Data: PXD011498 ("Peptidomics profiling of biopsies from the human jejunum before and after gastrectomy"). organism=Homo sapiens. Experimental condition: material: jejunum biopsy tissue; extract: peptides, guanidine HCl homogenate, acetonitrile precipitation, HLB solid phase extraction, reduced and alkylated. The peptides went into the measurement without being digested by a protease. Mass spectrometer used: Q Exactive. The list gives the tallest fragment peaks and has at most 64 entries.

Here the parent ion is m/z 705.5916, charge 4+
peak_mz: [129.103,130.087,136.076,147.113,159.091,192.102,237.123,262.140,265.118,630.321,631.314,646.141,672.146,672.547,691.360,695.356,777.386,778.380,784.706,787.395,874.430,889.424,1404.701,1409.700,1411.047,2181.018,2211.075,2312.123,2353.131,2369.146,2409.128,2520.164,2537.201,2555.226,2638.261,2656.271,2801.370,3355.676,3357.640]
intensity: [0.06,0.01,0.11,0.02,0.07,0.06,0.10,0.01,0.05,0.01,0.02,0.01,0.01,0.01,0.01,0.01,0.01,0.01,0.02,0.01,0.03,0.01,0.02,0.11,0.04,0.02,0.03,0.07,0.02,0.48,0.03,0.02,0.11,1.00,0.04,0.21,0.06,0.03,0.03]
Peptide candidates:
* YTWGTEEFERSKRKNPAAYENDK | 90%
Mods: none | Elemental formula: C124H183N35O41 | Bonds covered: 7 of 22 | From protein: Cytochrome b-c1 complex subunit 8 (UQCRQ, O14949) | Taxon: Homo sapiens | Residues the ladder does not order: E6-N21
Peaks accounted for: y1-H2O (129.103); y1-NH3 (130.087); immonium Y (136.076); y1 (147.113); immonium W (159.091); a2 (237.123); y2 (262.140); b2 (265.118); y18 (2211.075); y19 (2312.123); y20 (2369.146); y21-H2O (2537.201); y21 (2555.226); y22-H2O (2638.261); y22 (2656.271)